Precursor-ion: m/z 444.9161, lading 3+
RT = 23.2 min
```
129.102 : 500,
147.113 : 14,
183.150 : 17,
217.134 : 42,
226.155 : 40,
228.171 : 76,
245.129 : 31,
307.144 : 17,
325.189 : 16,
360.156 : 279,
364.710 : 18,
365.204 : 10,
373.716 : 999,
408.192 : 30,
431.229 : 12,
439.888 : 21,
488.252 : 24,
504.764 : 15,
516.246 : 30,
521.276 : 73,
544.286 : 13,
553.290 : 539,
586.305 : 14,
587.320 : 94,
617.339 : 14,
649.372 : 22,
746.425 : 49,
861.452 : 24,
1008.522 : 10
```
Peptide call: VKPFDPKITC(+57.02)K - 99%
Elemental formula: C61H101N15O16S
Backbone bonds with an ion: 10 of 10
Observed mass: 1331.726 Da
Order not shown by the fragments: none
Fragment assignments:
mz,ion
373.716,y6++
553.290,y9++
129.102,y1-H2O
360.156,int. PFD
587.320,b5
228.171,b2
521.276,y4
746.425,y6
217.134,int. PF-CO
226.155,int. KP
245.129,int. PF
408.192,y3
488.252,int. KPFD
861.452,y7
649.372,y5
364.710,y6-H2O++
307.144,y2
325.189,y5++
504.764,y8++
147.113,y1
617.339,y10++
544.286,y9-H2O++
431.229,y7++
1008.522,y8
365.204,y6-NH3++

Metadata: Experimental condition: run type: standard. Fragmentation | HCD. Origin: chemical peptide synthesis.